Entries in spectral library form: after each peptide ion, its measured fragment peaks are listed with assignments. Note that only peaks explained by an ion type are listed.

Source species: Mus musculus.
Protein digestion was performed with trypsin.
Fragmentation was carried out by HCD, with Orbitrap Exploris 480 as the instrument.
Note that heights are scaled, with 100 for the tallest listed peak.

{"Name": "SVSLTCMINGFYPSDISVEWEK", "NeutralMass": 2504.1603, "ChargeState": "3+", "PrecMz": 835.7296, "mz_array": [173.13,187.11,201.12,256.13,274.14,300.12,302.17,319.14,369.21,462.24,573.27,591.28,595.29,668.31,676.82,690.35,704.32,722.33,777.38,817.40,890.47,949.43,988.47,1005.49,1006.47,1092.52,1135.52,1136.53,1153.54,1171.57,1189.57,1352.63,1556.72], "intensity_array": [4.4,16.0,5.1,6.4,5.9,7.9,3.2,6.9,6.5,3.5,3.3,12.1,67.3,2.7,13.7,5.4,4.6,3.7,17.2,3.8,8.7,3.8,4.5,11.9,15.7,18.2,5.0,5.9,7.8,5.8,100.0,18.4,4.7], "label": ["int SL-28","b2","int SL","b3-18","b3","int PSD","int SLT","int NGF","b4-18","y3","b6-18","b6","y10(2+)","y11-17(2+)","y11(2+)","y5","b7-18","b7","y6","b8-18","y7","b9","b10-18","y8","b10","y9","b11-18","b11-17","b11","y10-18","y10","y11","y13"]}
Estimated confidence: secure

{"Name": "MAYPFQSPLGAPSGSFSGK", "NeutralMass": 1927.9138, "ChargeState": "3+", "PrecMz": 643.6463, "mz_array": [157.10,175.09,183.15,185.09,203.08,204.13,211.14,217.13,245.13,268.17,291.17,339.20,366.15,373.19,383.69,419.21,426.24,438.23,460.22,463.20,552.79,582.29,596.31,610.27,651.32,669.32,738.33,748.36,766.37,773.39,782.39,807.35,825.36,863.92,890.45,894.43,922.41,1007.51,1092.52,1104.56,1163.56,1191.60], "intensity_array": [3.3,7.0,9.0,3.8,11.6,2.5,4.8,2.8,3.3,6.5,2.6,4.4,10.7,14.7,79.4,2.8,3.5,2.5,7.0,2.3,17.4,11.1,5.5,4.6,2.3,18.0,6.6,5.8,100.0,4.5,10.4,10.2,14.0,3.7,4.5,40.4,2.7,6.9,9.1,13.7,6.4,5.3], "label": ["int SP-28","a2","int PL-28","int SP","b2","y2","int PL","int PF-28","int PF","int PLG","y3","int PLGA","b3","int PFQ","y8(2+)","y9(2+)","int QSPL","y4","int PFQS","b4","y12(2+)","y6","y13(2+)","b5","y7-18","y7","b6","y8-18","y8","y16-18(2+)","y16(2+)","b7-18","b7","y17(2+)","y18-18(2+)","y10","b8","y11","b10","y12","b11","y13"]}
Estimated confidence: secure

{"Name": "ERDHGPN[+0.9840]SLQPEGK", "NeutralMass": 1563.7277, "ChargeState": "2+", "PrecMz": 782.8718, "mz_array": [186.12,204.13,401.18,430.23,538.24,568.26,595.26,681.30,709.82,718.35,758.41,773.87,807.33,1007.46,1027.51,1135.51,1164.56,1279.58,1361.60], "intensity_array": [21.7,10.2,12.9,46.5,3.4,8.7,3.5,13.1,7.7,8.1,16.7,100.0,18.9,4.0,4.6,46.9,13.1,2.9,5.2], "label": ["y2-18","y2","b3","y4","b4","b10(2+)","b5","b12(2+)","b13(2+)","y13(2+)","y7","p-18(2+)","b7","b9","y10","b10","y11","y12","b12"]}
Estimated confidence: secure

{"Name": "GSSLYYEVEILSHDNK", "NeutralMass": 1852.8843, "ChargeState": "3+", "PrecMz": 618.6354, "mz_array": [214.08,261.16,392.18,513.24,527.78,592.30,600.27,612.64,673.83,713.36,755.37,811.91,826.45,855.43,955.49,1054.56,1183.60], "intensity_array": [30.3,18.1,16.3,8.0,10.6,17.6,30.9,15.7,64.5,22.4,100.0,24.5,16.1,30.2,26.3,19.6,17.3], "label": ["b3-18","y2","int YEV","y4","y9(2+)","y10(2+)","y5","p-18(3+)","y11(2+)","y6","y12(2+)","y13(2+)","y7","y14(2+)","y8","y9","y10"]}
Estimated confidence: secure